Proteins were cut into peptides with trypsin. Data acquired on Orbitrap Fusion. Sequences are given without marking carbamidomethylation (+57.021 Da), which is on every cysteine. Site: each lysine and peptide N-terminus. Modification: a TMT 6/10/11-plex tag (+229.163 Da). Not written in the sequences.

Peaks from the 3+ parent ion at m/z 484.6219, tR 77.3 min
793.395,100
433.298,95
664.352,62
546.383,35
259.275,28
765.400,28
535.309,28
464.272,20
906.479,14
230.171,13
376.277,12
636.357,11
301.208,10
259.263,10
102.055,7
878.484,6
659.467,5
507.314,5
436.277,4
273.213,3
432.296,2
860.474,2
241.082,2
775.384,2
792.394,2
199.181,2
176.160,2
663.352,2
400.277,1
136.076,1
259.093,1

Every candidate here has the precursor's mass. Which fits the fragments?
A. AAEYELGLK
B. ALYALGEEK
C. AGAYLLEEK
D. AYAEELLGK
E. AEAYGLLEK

Answer: D
Matching the b and y ions to the spectrum gives 7 for A, 2 for B, 2 for C, 10 for D and 3 for E.

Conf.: firm
Annotated peaks: 102.055 immonium E; 136.076 immonium Y; 230.171 intact tag; 241.082 EE-H2O internal; 259.093 EE internal; 273.213 a1; 301.208 b1; 376.277 y1; 433.298 y2; 436.277 a2; 464.272 b2; 507.314 a3; 535.309 b3; 546.383 y3; 636.357 a4; 659.467 y4; 664.352 b4; 765.400 a5; 775.384 b5-H2O; 793.395 b5; 878.484 a6; 906.479 b6